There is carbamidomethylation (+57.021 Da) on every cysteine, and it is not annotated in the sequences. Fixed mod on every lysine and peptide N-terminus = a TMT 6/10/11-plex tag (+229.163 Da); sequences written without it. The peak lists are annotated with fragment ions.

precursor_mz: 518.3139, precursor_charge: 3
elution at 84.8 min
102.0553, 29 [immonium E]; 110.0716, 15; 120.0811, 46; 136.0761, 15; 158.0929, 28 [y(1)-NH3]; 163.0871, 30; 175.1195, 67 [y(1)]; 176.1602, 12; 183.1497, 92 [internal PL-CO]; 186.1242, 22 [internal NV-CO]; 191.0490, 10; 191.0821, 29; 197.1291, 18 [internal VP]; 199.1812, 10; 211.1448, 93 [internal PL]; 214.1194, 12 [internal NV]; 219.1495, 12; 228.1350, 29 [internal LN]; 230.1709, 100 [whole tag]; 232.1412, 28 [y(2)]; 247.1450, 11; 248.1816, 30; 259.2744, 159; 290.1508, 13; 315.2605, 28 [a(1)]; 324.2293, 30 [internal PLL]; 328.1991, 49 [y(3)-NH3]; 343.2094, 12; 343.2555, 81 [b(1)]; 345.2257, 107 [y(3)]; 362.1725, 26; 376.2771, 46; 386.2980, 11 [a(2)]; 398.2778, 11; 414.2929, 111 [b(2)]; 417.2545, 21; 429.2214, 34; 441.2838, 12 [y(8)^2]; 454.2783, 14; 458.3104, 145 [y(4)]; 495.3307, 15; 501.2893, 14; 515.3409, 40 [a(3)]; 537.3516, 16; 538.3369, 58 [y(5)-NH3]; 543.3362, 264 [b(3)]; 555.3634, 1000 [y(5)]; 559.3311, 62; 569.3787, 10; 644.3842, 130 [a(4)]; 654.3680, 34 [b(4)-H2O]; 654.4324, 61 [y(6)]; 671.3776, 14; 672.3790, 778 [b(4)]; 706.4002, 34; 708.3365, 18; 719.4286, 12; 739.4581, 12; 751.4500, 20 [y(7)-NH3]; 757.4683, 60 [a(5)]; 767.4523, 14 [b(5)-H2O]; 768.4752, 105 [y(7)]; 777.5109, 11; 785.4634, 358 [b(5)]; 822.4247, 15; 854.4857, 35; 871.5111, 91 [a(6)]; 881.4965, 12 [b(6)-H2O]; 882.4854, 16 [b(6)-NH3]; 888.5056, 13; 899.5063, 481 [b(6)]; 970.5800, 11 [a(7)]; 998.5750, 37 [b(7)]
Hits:
* LAEELNVPLLGR, 0.99
Chemical formula: C67[13C]4H122N17[15N]O20
Theoretical neutral mass: 1551.9187 Da
Matched intensity: 85%
Protein: Iron-sulfur cluster carrier protein (salA, P50863)
Neutral mass: 1551.920 Da
Order taken from the database: none

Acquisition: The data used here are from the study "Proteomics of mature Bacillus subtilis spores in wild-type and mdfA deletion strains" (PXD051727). organism=Bacillus subtilis PY79. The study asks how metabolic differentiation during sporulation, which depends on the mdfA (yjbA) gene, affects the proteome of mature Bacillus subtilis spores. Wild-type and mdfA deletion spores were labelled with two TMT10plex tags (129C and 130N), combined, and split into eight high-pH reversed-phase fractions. Sample conditions: strain: PY79; material: mature spores; extract: high pH reversed-phase peptide fraction; fraction: 4. Proteins were cut into peptides with trypsin. Data were collected on Orbitrap Fusion.